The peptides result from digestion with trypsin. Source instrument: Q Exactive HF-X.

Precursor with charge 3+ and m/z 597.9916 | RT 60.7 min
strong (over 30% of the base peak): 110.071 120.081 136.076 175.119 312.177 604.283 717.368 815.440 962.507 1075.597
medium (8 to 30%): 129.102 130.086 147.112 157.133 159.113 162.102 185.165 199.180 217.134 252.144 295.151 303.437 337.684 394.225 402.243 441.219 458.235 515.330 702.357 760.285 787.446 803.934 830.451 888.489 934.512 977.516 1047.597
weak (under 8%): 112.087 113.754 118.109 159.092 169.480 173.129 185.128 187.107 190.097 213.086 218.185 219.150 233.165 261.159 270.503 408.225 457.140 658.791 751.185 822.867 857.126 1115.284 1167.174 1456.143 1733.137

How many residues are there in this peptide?
14 residues in total.

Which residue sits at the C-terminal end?
Arginine [R].

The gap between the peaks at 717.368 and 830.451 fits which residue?
Between the peaks lies a gap of 113.083, matching leucine or isoleucine (L/I), for which the residue mass is 113.084.

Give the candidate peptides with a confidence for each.
SVDRPFLFLIYEHR (0.99)

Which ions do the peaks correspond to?
* 110.071 = imm. H
* 112.087 = imm. R-NH3
* 120.081 = imm. F
* 136.076 = imm. Y
* 159.113 = a2+
* 175.119 = y1+
* 187.107 = b2+
* 233.165 = internal-FL-CO
* 261.159 = internal-FL
* 295.151 = y2-NH3+
* 312.177 = y2+
* 408.225 = b7++
* 441.219 = y3+
* 458.235 = b4+
* 604.283 = y4+
* 702.357 = b6+
* 717.368 = y5+
* 787.446 = a7+
* 815.440 = b7+
* 830.451 = y6+
* 934.512 = a8+
* 962.507 = b8+
* 977.516 = y7+
* 1047.597 = a9+
* 1075.597 = b9+